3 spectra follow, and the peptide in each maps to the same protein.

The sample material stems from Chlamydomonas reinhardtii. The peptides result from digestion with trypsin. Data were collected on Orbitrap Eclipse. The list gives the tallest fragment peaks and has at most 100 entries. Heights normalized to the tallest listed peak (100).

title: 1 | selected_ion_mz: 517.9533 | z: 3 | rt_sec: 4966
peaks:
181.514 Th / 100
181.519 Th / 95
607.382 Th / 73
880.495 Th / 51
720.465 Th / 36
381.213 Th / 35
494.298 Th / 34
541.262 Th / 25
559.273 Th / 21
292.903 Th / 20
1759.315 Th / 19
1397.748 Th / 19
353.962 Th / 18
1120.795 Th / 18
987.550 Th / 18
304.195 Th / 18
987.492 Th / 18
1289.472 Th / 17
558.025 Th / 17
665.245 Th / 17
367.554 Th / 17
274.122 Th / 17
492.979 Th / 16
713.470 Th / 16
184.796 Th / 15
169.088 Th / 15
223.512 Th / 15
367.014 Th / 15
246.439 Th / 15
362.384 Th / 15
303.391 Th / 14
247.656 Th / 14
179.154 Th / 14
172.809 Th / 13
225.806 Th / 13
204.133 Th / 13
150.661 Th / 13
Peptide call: QSLETIC[Carbamidomethyl]LLLSFK
P(correct): 99%
Fragment ions: 304.20: y5 2+, 381.21: y3, 494.30: y4, 541.26: b5-H2O, 559.27: b5, 607.38: y5, 720.47: y6, 880.50: y7

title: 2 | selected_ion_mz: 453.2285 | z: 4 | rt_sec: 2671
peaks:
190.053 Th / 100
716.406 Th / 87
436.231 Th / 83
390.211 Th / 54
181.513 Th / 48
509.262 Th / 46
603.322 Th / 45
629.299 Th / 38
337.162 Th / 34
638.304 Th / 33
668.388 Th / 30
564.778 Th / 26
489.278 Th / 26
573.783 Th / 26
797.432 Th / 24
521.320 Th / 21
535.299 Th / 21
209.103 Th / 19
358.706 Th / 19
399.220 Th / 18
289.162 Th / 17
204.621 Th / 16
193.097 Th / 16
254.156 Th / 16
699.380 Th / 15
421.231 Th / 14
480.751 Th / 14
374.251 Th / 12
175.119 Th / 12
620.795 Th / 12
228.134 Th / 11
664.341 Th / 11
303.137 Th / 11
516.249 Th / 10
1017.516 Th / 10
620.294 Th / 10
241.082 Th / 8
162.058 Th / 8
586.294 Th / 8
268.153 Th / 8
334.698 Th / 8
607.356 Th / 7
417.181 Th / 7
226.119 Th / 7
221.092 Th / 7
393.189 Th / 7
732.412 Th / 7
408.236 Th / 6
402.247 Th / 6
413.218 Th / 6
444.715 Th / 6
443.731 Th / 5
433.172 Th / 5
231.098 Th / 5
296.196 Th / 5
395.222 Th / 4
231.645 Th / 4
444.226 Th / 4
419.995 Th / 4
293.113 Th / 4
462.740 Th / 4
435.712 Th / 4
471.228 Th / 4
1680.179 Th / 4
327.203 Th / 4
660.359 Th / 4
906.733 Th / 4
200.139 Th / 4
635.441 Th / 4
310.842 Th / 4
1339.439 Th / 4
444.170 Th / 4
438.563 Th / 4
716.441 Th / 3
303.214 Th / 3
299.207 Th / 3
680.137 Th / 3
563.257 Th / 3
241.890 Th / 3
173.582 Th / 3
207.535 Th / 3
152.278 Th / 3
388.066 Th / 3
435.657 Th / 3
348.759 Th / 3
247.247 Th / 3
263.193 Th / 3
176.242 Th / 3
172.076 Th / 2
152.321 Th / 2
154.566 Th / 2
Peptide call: AHQVVEEGYEFFAKR
P(correct): 99%
Fragment ions: 175.12: y1, 193.10: int(GY-CO), 200.14: int(AK), 209.10: b2, 221.09: int(GY), 228.13: int(QV), 268.15: b5 2+, 293.11: int(YE), 303.21: y2, 327.20: int(QVV), 334.70: y5 2+, 337.16: b3, 374.25: y3, 390.21: y6-H2O 2+, 399.22: y6 2+, 408.24: a4, 436.23: b4, 480.75: y7 2+, 509.26: y8 2+, 521.32: y4, 535.30: b5, 564.78: y9-H2O 2+, 573.78: y9 2+, 629.30: y10-H2O 2+, 638.30: y10 2+, 664.34: b6, 668.39: y5, 797.43: y6, 1017.52: y8

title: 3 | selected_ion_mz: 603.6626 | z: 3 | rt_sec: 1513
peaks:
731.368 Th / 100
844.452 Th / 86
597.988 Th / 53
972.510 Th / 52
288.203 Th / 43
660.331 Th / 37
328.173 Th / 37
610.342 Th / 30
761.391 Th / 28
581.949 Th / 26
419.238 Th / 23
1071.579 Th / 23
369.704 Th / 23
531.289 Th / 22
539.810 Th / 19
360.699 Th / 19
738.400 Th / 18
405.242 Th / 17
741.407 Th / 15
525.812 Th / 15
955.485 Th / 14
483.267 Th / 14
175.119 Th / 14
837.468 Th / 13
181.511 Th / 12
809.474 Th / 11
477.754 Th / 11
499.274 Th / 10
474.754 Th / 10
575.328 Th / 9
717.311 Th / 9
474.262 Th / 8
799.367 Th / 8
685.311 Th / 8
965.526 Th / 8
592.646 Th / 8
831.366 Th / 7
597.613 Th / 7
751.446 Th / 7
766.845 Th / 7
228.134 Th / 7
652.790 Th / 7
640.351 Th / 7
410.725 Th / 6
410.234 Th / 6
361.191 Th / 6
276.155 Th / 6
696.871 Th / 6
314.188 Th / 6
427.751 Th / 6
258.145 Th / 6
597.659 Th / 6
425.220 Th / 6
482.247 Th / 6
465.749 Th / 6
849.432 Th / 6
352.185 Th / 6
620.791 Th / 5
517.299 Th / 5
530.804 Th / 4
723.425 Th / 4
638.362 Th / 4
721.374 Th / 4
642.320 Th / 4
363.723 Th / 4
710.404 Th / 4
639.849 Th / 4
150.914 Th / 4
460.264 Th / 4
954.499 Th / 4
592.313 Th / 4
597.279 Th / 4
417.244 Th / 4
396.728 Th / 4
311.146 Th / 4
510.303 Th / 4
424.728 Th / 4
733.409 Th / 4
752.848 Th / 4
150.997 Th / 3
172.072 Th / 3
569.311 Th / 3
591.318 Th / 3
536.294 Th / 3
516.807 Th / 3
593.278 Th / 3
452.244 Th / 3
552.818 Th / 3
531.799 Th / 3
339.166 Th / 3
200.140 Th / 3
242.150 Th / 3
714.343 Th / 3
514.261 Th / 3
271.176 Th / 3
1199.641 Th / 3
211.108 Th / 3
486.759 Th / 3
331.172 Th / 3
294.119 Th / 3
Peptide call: NGRPGKQVQLAENEIR
P(correct): 99%
Fragment ions: 172.07: b2, 175.12: y1, 200.14: int(QV-CO), 228.13: int(QV), 242.15: int(QL), 271.18: y2-NH3, 288.20: y2, 311.15: b3-NH3, 328.17: b3, 360.70: b7-H2O 2+, 361.19: b7-NH3 2+, 369.70: b7 2+, 410.23: b8-H2O 2+, 410.73: b8-NH3 2+, 417.24: y3, 419.24: b8 2+, 474.26: b9-H2O 2+, 474.75: b9-NH3 2+, 477.75: y8-H2O 2+, 482.25: b5, 483.27: b9 2+, 486.76: y8 2+, 510.30: int(PGKQV), 514.26: y4-NH3, 530.80: b10-H2O 2+, 531.29: y4, 536.29: y9 2+, 539.81: b10 2+, 575.33: b11 2+, 591.32: y10-H2O 2+, 597.66: p-H2O 3+, 597.99: p-NH3 3+, 610.34: b6, 638.36: int(PGKQVQ), 639.85: b12 2+, 642.32: y5-H2O, 660.33: y5, 696.87: b13 2+, 710.40: a7, 714.34: y6-NH3, 721.37: b7-NH3, 731.37: y6, 738.40: b7, 741.41: y13 2+, 761.39: b14 2+, 809.47: a8, 837.47: b8, 844.45: y7, 954.50: y8-H2O, 955.49: y8-NH3, 965.53: b9, 972.51: y8, 1071.58: y9, 1199.64: y10

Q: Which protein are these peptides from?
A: Serine/threonine-protein phosphatase (CHLRE_06g292550v5, Q9XGU3).

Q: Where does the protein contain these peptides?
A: NGRPGKQVQLAENEIR (18-33), QSLETICLLLSFK (96-108), AHQVVEEGYEFFAKR (244-258).

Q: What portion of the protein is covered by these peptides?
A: 44/304 residues (14%).